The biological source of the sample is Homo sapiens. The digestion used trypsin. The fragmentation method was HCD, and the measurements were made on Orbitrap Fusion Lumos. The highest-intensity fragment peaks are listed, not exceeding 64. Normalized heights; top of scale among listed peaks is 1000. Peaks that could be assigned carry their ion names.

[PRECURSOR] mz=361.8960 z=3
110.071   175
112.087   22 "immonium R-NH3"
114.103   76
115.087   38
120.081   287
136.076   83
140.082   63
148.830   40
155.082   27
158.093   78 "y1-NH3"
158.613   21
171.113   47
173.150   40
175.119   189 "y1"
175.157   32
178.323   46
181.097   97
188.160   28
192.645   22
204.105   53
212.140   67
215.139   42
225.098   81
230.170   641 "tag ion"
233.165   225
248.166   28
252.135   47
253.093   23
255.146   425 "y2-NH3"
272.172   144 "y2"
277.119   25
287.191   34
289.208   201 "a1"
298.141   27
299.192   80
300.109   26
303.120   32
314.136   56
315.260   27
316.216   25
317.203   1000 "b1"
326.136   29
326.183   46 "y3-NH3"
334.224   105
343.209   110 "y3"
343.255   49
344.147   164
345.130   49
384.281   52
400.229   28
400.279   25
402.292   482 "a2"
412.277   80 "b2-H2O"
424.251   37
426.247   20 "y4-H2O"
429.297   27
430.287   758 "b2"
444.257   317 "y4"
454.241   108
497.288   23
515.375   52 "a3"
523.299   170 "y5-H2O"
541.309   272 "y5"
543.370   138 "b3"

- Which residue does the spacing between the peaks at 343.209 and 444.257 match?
  With a residue mass of 101.048, threonine (T) matches the gap of 101.048.

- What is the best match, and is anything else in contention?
  [+229.1629]-SILPTAPR (very high, 99%)